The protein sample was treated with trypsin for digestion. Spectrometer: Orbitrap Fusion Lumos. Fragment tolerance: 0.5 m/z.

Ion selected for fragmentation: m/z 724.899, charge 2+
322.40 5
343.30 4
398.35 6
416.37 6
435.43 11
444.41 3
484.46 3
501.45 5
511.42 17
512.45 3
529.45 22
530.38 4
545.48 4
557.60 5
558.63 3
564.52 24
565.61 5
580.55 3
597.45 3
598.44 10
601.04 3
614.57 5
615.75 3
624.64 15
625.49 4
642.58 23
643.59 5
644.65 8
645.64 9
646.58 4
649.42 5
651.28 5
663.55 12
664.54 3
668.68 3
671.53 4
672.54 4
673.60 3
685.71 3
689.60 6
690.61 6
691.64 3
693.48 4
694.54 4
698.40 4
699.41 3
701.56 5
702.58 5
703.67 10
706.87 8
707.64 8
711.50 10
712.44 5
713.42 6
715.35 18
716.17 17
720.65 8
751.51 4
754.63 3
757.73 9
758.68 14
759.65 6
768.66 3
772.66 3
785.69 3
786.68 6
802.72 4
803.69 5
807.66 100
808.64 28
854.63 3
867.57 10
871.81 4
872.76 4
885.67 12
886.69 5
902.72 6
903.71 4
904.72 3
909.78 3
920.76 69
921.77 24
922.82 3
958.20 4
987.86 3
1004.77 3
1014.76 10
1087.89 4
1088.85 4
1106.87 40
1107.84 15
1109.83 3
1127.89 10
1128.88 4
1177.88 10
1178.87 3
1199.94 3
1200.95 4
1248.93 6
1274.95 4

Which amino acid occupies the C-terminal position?
That is arginine (R).

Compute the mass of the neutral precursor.
(m/z − 1.00728) × 2 = 1447.783 Da.

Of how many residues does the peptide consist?
13 residues long.

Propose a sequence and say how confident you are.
{"ISAAWLSGVEIFR": "very high, 99%"}

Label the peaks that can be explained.
322.40 y2, 343.30 b4, 435.43 y3, 501.45 a5, 511.42 b5-H2O, 512.45 b5-H2O M+1, 529.45 b5, 530.38 b5 M+1, 564.52 y4, 565.61 y4 M+1, 624.64 b6-H2O, 625.49 b6-H2O M+1, 642.58 b6, 643.59 b6 M+1, 645.64 y5-H2O, 663.55 y5, 664.54 y5 M+1, 703.67 y6-NH3, 711.50 b7-H2O, 712.44 b7-H2O M+1, 720.65 y6, 768.66 b8-H2O, 786.68 b8, 807.66 y7, 808.64 y7 M+1, 885.67 b9, 886.69 b9 M+1, 902.72 y8-H2O, 920.76 y8, 921.77 y8 M+1, 1014.76 b10, 1088.85 y9-H2O, 1106.87 y9, 1107.84 y9 M+1, 1109.83 b11-H2O, 1127.89 b11, 1128.88 b11 M+1, 1177.88 y10, 1178.87 y10 M+1, 1248.93 y11, 1274.95 b12